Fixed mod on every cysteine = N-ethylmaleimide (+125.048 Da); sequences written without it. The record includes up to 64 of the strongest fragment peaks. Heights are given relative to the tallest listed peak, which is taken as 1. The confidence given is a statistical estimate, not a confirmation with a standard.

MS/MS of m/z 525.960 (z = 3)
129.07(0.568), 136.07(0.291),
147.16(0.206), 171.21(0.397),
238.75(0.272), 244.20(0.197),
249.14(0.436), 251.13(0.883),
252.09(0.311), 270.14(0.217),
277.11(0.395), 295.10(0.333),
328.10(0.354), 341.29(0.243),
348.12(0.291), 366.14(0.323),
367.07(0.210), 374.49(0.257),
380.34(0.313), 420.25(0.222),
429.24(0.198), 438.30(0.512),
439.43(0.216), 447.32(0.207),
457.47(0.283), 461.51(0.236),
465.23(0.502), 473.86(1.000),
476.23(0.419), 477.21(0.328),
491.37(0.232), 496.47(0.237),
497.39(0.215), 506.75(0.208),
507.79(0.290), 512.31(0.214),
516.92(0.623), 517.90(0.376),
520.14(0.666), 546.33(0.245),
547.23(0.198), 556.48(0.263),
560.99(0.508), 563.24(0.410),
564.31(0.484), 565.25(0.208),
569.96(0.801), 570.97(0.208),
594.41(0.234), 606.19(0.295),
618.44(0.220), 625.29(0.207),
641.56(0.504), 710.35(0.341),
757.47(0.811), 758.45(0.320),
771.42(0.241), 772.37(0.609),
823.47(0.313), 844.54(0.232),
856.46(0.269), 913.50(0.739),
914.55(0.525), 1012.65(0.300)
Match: (+42.01)-DHAVVVGVYRPPPK
P(correct): 0.80
Also possible: none
Peak identities: 147.16: y1; 244.20: y2; 341.29: y3; 171.21: y3++; 438.30: y4; 594.41: y5; 757.47: y6; 856.46: y7; 429.24: y7++; 913.50: y8; 457.47: y8++; 1012.65: y9; 506.75: y9++; 556.48: y10++; 606.19: y11++; 641.56: y12++; 710.35: y13++; 473.86: y13+++; 295.10: b2; 366.14: b3; 465.23: b4; 564.31: b5; 569.96: b10++; 380.34: b10+++; 618.44: b11++; 277.11: b2-H2O; 348.12: b3-H2O; 447.32: b4-H2O; 546.33: b5-H2O; 520.14: precursor-H2O+++; 136.07: imm. Y; 565.25: b5 M+1; 758.45: y6 M+1; 914.55: y8 M+1

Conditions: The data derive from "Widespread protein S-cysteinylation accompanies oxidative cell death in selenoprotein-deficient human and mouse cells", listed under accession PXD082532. Species listed for the study: Homo sapiens and Mus musculus. The sample: extract: in-gel tryptic digest. Protease used: trypsin. MS/MS on Orbitrap Fusion Lumos, fragmentation by HCD. MS2 resolution: low (0.5 m/z tolerance).